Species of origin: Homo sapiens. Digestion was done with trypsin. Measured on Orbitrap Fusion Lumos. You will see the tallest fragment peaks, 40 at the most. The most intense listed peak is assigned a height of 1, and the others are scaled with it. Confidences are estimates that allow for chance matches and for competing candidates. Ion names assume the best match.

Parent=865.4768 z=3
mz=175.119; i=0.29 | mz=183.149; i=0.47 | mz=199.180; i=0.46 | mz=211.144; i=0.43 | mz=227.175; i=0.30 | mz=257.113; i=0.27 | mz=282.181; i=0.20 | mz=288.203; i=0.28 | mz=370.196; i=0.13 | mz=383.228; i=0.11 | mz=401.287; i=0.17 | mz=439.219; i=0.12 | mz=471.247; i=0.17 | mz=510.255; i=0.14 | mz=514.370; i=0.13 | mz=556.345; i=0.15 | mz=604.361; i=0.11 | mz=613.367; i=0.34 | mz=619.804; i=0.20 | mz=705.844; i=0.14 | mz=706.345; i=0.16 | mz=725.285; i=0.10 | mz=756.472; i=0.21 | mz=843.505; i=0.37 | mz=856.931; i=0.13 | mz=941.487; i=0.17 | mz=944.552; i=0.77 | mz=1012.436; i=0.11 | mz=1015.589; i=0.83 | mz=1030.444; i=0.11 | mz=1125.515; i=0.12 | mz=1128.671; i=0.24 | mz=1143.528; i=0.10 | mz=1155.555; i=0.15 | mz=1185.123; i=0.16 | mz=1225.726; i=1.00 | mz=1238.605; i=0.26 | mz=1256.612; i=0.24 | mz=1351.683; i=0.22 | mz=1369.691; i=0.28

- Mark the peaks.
  y11 1225.726
y9 1015.589
y8 944.552
int(LP-CO) 183.149
a2 199.180
int(LP) 211.144
y7 843.505
y11^2+ 613.367
b2 227.175
y1 175.119
y2 288.203
b14 1369.691
b13-H2O 1238.605
y10 1128.671
b13 1256.612
b14-H2O 1351.683
y6 756.472
int(PLA) 282.181
b13-H2O^2+ 619.804
y3 401.287
b12 1155.555
y4 514.370
y11-H2O^2+ 604.361
b4-H2O 383.228

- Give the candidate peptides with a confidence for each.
  1. LLSSLSGSHSGETLPLATSNQILLR	almost certain

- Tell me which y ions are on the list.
  y1, y2, y3, y4, y6, y7, y8, y9, y10 and y11.

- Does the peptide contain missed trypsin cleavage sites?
  There are none.

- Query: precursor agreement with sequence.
  The computed m/z is 865.4765; the error is therefore +0.4 ppm.